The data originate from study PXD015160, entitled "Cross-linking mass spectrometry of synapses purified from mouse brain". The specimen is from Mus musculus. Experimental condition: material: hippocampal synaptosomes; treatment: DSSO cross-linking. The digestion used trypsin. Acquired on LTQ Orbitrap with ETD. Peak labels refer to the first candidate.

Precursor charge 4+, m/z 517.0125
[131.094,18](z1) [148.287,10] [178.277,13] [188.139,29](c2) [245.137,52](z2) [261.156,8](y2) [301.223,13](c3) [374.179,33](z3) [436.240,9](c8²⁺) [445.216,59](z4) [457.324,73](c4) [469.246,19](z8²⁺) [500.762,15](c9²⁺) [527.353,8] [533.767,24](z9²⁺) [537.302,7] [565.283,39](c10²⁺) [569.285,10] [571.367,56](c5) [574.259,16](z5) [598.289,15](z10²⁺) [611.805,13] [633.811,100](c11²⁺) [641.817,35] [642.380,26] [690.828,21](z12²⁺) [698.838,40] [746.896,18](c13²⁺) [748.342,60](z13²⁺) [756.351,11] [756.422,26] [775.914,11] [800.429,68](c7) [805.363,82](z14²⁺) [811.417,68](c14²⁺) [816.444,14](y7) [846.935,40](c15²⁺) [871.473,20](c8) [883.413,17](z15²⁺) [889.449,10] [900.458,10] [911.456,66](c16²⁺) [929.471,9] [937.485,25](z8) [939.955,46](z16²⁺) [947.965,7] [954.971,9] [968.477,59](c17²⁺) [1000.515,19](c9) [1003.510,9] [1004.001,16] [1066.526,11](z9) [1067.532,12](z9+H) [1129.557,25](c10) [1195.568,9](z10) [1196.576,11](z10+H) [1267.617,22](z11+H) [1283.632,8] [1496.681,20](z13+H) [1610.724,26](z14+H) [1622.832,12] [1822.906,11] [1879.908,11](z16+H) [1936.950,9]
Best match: LGLRNDNAEEHLLEAENK
P(correct): 99%
Next best: none
Mass error: -1.3 ppm
Bond coverage: 15 of 17
Protein's organism: Mus musculus
Stretches of unproven order: L1-G2